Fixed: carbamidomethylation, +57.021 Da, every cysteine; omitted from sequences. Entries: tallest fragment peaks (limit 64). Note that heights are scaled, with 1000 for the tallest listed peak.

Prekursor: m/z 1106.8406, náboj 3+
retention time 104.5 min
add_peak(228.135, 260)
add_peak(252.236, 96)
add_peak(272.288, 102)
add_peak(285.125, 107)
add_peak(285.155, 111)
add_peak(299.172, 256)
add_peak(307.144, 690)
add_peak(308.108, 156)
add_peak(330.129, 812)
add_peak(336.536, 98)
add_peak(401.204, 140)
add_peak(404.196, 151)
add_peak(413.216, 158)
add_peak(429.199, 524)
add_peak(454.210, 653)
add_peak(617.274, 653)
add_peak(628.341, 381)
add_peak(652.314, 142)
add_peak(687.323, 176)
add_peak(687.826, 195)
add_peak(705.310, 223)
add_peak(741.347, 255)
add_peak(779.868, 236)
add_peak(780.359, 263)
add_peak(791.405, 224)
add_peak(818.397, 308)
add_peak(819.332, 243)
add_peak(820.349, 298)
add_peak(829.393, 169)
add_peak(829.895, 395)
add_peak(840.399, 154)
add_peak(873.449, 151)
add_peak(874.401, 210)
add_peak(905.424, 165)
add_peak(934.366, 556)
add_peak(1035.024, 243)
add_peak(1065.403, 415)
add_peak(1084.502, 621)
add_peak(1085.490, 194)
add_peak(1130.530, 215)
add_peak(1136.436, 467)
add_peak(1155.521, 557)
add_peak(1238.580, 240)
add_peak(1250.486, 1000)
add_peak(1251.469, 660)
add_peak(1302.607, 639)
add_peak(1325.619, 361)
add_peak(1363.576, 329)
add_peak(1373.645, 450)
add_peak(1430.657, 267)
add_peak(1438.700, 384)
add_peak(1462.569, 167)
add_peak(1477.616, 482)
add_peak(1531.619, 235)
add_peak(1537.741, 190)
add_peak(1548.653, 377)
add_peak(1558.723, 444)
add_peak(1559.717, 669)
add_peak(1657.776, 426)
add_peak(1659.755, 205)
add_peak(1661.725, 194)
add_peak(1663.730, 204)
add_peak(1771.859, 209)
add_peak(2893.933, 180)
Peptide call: DVDVFEIHEAFAGQVLANLNAMDSDYFCK, probability 0.99
Mods: only the fixed ones
Formula: C147H216N36O48S2
Error: -0.3 ppm
Intensity explained: 71%
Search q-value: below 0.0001
Order not fixed by the main ion series: D1-D3, F5-E6, H8-E9, S24-D25, C28-K29
Fragment assignments:
| m/z | ion |
|---|---|
| 1250.486 | y10 |
| 330.129 | b3 |
| 307.144 | y2 |
| 1559.717 | b14 13C |
| 617.274 | y4 |
| 454.210 | y3 |
| 1302.607 | b11 |
| 1084.502 | b9 |
| 1155.521 | b10 |
| 934.366 | y7 |
| 429.199 | b4 |
| 1477.616 | y12 |
| 1136.436 | y9 |
| 1373.645 | b12 |
| 1558.723 | b14 |
| 1657.776 | b15 |
| 1065.403 | y8 |
| 1548.653 | y13 |
| 1363.576 | y11 |
| 818.397 | b7 |
| 1430.657 | b13 |
| 228.135 | int(QV) |
| 299.172 | int(LAN) |
| 819.332 | y6 |
| 1035.024 | b19 2+ |
| 779.868 | b14 2+ |
| 1531.619 | y13-NH3 |
| 705.310 | b6 |
| 1659.755 | precursor 2+ |
| 687.826 | b12 2+ 13C |
| 1661.725 | y14 |
| 687.323 | b12 2+ |
| 829.393 | b15 2+ |
| 413.216 | int(ANLN) |
| 308.108 | int(FC) |
| 404.196 | int(FAGQ) |
| 401.204 | a4 |
| 285.155 | int(GQV) |

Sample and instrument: Protease used: trypsin. Which fragmentation method? HCD.